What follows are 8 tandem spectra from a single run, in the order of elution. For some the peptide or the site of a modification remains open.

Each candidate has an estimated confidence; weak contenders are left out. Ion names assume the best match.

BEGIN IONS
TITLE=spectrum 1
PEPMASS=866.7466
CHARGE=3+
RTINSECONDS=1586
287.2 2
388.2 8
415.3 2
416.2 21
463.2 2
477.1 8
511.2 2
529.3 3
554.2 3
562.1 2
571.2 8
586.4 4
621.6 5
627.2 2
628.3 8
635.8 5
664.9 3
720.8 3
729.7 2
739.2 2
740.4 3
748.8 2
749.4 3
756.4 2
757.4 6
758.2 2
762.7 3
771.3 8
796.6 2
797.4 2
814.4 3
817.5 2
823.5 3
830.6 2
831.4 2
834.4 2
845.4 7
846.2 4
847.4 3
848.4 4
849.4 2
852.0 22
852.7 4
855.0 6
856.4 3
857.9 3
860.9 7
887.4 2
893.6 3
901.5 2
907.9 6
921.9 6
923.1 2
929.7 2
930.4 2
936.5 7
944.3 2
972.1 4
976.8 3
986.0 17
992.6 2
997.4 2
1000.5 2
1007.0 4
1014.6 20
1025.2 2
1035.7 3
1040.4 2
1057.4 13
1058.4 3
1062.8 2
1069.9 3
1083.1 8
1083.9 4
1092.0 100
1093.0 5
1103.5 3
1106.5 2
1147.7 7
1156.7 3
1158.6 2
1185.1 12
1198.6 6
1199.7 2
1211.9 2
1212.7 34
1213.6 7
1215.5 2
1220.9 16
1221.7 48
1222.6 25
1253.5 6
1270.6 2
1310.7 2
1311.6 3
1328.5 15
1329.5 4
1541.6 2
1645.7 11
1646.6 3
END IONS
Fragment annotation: 287.2 b1 | 388.2 a2 | 416.2 b2 | 477.1 b8++ | 511.2 b3-H2O | 554.2 y5-NH3 | 571.2 y5 | 586.4 b4 | 628.3 y6 | 635.8 b11++ | 664.9 y13++ | 720.8 b13++ | 740.4 b6 | 756.4 y7 | 771.3 b14++ or y23+++ | 797.4 b7 | 823.5 y16++ | 856.4 b16++ | 887.4 y8 | 936.5 b8-NH3 | 986.0 b18++ | 1007.0 y20++ | 1014.6 b19++ | 1035.7 y21++ | 1040.4 y10-NH3 | 1057.4 y10 | 1058.4 y10 isotope | 1083.1 y22-H2O++ | 1092.0 y22++ | 1156.7 y23++ | 1158.6 y11 | 1212.7 b23++ | 1215.5 y12 | 1253.5 b11-NH3 | 1270.6 b11 | 1328.5 y13 | 1329.5 y13 isotope | 1645.7 y16 | 1646.6 y16 isotope
Best candidate: [TMT6plex]-GEP[Oxidation]GPGGRP[Oxidation]GFP[Oxidation]GTP[Oxidation]GMQGPP[Oxidation]GER (prob. 70%); another sequence or form (prob. 30%)

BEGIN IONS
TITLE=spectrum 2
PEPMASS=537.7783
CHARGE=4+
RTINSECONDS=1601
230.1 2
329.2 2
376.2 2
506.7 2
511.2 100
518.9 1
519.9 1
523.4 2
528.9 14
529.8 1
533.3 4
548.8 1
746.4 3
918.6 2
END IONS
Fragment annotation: 329.2 b1 | 528.9 b3 | 529.8 b3 isotope | 533.3 prec-H2O++++
Best candidate: [TMT6plex]-VAEMSRAQARAEEDAQR as its M+1 isotope (prob. 40%); another sequence or form (prob. 60%)

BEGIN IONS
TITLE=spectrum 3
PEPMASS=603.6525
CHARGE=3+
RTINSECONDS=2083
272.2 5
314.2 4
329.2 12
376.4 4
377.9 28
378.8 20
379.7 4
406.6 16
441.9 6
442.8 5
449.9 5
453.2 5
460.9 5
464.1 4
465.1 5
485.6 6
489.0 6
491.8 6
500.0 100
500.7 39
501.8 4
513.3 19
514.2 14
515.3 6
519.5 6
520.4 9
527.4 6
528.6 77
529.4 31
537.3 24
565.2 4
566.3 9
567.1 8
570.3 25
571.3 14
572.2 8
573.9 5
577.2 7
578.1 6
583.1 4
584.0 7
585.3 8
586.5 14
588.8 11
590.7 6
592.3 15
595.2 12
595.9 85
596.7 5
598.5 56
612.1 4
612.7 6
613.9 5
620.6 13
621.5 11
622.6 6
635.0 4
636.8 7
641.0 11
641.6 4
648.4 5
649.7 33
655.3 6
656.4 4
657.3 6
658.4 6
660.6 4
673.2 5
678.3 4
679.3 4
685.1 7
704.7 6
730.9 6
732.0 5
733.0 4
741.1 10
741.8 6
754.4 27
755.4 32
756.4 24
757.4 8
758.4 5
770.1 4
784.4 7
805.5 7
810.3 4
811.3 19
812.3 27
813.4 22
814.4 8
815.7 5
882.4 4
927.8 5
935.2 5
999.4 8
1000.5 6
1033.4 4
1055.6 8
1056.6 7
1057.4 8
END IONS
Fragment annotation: 272.2 y2 | 329.2 y3 | 377.9 y8++ | 406.6 y9++ | 500.0 b9++ | 513.3 y5 | 528.6 b10++ | 570.3 y6 | 586.5 b4 | 620.6 b12++ | 641.0 y15++ | 657.3 b5 | 741.1 b15++ | 754.4 y8 | 811.3 y9 | 882.4 y10 | 1055.6 b10
Best candidate: [TMT6plex]-GEIGAVGNAGP[Oxidation]AGP[Oxidation]AGPR (prob. 65%); [TMT6plex]-GEIGAVGNAGP[Oxidation]AGPAGP[Oxidation]R (prob. 10%); another sequence or form (prob. 25%)
The fragments leave the site open.

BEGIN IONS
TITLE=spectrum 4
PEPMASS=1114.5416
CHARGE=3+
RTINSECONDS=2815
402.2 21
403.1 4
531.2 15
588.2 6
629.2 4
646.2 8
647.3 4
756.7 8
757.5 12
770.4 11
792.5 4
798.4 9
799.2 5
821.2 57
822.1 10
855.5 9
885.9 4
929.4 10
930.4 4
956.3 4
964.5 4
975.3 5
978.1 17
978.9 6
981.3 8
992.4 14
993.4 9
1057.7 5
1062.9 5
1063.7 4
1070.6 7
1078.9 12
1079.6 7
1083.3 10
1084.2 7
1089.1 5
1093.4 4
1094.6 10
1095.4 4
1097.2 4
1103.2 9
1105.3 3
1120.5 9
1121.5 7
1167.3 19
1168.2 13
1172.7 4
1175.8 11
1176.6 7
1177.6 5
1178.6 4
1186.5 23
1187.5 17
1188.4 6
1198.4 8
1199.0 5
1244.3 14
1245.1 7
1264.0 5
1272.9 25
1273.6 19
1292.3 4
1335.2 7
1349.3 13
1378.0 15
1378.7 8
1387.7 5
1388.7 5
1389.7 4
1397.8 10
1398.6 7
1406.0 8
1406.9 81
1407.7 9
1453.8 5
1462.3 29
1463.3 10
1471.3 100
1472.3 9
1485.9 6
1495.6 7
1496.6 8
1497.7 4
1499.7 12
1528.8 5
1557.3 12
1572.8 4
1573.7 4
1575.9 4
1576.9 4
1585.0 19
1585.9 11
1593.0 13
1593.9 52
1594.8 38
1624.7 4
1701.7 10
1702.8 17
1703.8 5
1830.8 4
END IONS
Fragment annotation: 402.2 b2 | 403.1 b2 isotope | 531.2 b3 | 588.2 b4 | 629.2 y6-NH3 | 646.2 y6 | 647.3 y6 isotope | 756.7 y15++ | 792.5 y16++ | 798.4 b6 | 799.2 b6 isotope | 821.2 y17++ | 855.5 b7 | 929.4 y9 | 930.4 y9 isotope | 978.1 y20++ | 992.4 b8 | 993.4 b8 isotope | 1078.9 b20++ | 1083.3 y22++ | 1120.5 b9 | 1121.5 b9 isotope | 1175.8 y24++ | 1186.5 y12 | 1187.5 y12 isotope | 1244.3 y25++ | 1272.9 y26++ | 1292.3 b25++ | 1378.0 y28++ | 1387.7 b12 | 1388.7 b12 isotope | 1572.8 b14 | 1573.7 b14 isotope | 1701.7 b15
Best candidate: [TMT6plex]-GDEGPIGHQGPIGQEGAP[Oxidation]GRP[Oxidation]GSP[Oxidation]GLP[Oxidation]GMP[Oxidation]GR (prob. 55%); [TMT6plex]-GDEGPIGHQGPIGQEGAP[Oxidation]GRP[Oxidation]GSP[Oxidation]GLP[Oxidation]GM[Oxidation]PGR (prob. 10%); [TMT6plex]-GDEGPIGHQGPIGQEGAP[Oxidation]GRP[Oxidation]GSP[Oxidation]GLPGM[Oxidation]P[Oxidation]GR (prob. 10%); another sequence or form (prob. 25%)
The fragments leave the site open.

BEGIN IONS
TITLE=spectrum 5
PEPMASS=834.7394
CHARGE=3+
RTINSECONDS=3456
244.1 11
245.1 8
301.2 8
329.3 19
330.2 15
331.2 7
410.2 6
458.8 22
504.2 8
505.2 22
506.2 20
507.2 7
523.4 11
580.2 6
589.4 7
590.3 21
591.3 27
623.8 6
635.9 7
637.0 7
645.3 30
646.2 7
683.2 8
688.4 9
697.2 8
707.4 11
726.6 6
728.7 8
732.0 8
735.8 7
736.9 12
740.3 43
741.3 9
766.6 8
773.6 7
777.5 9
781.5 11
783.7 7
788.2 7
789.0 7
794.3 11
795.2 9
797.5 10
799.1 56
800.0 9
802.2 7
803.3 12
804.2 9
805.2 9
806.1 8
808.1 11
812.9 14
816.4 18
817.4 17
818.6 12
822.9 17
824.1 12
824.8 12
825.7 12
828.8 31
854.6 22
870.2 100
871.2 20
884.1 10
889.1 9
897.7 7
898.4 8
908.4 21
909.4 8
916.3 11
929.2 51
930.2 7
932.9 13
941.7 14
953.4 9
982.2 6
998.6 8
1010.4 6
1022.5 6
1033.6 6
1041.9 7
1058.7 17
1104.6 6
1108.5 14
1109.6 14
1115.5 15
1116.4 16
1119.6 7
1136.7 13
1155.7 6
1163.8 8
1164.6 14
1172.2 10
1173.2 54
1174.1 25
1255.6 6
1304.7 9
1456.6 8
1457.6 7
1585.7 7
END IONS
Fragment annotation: 458.8 b7++ | 523.4 b8++ | 623.8 b10++ | 645.3 b5 | 646.2 b5 isotope | 688.4 b11-H2O++ | 707.4 y7 | 732.0 b12-H2O++ | 777.5 y8-NH3 | 794.3 y8 | 797.5 b13++ | 828.8 prec-H2O+++ | 898.4 b15++ or b7-H2O | 916.3 b7 | 929.2 y17++ | 932.9 b16-H2O++ | 998.6 b17++ | 1022.5 y10 | 1041.9 b18++ | 1108.5 y21++ | 1155.7 b21-H2O++ | 1164.6 b21++
Best candidate: [TMT6plex]-GVSGDRDENSFSLN[Deamidated]SSISSSAR (prob. 55%); [TMT6plex]-GVSGDRDENSFSLNSSISSSAR as its M+1 isotope (prob. 35%)

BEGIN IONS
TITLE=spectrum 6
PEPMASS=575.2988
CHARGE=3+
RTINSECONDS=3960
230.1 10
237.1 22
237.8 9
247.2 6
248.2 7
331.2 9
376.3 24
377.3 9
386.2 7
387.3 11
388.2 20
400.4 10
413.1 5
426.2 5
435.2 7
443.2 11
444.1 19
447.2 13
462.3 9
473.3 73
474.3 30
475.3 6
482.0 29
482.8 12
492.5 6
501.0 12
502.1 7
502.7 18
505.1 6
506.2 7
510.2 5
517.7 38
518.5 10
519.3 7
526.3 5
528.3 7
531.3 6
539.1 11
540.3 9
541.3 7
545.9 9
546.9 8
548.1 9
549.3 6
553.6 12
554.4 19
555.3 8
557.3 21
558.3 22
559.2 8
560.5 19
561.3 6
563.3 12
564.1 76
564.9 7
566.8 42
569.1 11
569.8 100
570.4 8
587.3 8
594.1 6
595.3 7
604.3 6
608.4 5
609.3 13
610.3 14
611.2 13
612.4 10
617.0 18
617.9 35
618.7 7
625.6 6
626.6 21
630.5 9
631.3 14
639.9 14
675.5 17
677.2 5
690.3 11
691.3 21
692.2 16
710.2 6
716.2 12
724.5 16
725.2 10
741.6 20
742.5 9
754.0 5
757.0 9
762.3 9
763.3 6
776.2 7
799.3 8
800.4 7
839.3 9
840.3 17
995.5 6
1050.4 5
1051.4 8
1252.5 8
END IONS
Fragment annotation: 376.3 y1 | 443.2 y6++ | 447.2 b4 | 473.3 y2 | 474.3 y2 isotope | 501.0 y7++ | 570.4 y3-NH3 | 587.3 y3 | 610.3 b5 | 626.6 b11++ | 724.5 b6 or y11++ | 839.3 b7 | 1050.4 b9
Best candidate: YLGLYNDPNSNPK[TMT6plex] (prob. 99%)
Theoretical neutral mass: 1722.8780 Da
Error: -2.0 ppm

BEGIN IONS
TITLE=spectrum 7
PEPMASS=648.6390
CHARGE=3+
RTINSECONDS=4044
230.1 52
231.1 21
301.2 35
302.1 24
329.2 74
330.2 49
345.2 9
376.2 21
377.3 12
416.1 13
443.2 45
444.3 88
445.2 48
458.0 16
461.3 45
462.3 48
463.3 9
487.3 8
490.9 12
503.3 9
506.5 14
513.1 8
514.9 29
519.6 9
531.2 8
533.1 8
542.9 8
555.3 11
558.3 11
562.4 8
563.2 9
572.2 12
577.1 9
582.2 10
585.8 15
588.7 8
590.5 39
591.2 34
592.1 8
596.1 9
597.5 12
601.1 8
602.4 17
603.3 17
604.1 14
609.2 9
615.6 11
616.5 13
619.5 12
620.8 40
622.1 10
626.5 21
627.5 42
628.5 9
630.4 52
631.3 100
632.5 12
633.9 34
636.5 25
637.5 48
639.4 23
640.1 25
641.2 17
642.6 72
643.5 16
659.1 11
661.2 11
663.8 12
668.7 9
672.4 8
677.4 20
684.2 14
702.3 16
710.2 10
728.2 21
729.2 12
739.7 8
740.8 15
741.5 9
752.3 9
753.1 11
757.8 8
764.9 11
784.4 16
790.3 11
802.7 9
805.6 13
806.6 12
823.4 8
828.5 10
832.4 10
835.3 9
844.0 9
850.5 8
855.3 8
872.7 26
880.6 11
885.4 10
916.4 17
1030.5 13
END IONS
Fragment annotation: 301.2 b1 | 416.1 b2 | 487.3 b3 | 514.9 y7++ | 572.2 y8++ | 591.2 y4 | 592.1 y4 isotope | 622.1 y9++ | 642.6 prec-H2O+++ | 677.4 b10++ | 702.3 b5 | 728.2 y5 | 729.2 y5 isotope | 764.9 y12++ | 885.4 b13++ | 916.4 b7 | 1030.5 b8
Best candidate: [TMT6plex]-ADATNVN[Deamidated]NWHWTER (prob. 80%); [TMT6plex]-ADATNVNN[Deamidated]WHWTER (prob. 5%); another sequence or form (prob. 15%)
The fragments leave the site open.

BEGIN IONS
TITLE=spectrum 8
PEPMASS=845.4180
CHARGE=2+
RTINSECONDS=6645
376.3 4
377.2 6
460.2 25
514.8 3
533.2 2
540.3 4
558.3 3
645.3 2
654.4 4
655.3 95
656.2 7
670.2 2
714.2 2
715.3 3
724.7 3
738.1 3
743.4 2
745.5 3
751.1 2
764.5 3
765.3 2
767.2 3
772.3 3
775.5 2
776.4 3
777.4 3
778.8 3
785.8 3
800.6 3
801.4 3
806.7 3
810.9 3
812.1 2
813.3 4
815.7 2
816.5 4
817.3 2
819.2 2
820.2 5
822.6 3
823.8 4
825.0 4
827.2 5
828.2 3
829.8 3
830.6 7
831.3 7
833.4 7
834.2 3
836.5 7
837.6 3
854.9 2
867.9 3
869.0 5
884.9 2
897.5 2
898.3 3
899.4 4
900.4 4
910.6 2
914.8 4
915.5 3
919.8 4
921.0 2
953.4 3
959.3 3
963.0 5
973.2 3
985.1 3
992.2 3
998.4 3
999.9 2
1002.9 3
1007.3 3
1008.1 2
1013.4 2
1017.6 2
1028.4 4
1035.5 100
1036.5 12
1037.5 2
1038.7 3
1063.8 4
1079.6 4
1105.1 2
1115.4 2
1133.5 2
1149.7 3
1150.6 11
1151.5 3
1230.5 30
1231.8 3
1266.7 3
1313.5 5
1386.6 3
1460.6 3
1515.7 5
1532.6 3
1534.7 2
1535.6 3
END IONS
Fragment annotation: 377.2 b1 | 460.2 y4 | 540.3 b2 | 655.3 b3 | 656.2 b3 isotope | 897.5 b5-H2O | 915.5 b5 | 1028.4 b6 | 1035.5 y9 | 1036.5 y9 isotope | 1115.4 b7 | 1150.6 y10 | 1151.5 y10 isotope | 1230.5 b8 | 1313.5 y11 | 1386.6 b10 | 1515.7 b11
Best candidate: [TMT6plex]-FYDPYLSDGVER (prob. 99%)
Theoretical neutral mass: 1688.8249 Da
Error: -2.0 ppm

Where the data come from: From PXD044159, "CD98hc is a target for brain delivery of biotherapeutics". The sample originates from Homo sapiens. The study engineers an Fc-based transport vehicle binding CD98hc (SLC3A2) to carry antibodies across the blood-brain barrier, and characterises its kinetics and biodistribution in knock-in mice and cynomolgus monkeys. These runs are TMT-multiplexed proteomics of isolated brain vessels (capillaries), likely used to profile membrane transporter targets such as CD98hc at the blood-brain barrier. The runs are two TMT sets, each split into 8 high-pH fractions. Digested with trypsin. Instrument = Orbitrap Fusion; fragmentation = CID. The fragment scans are low resolution (about ±0.5 m/z).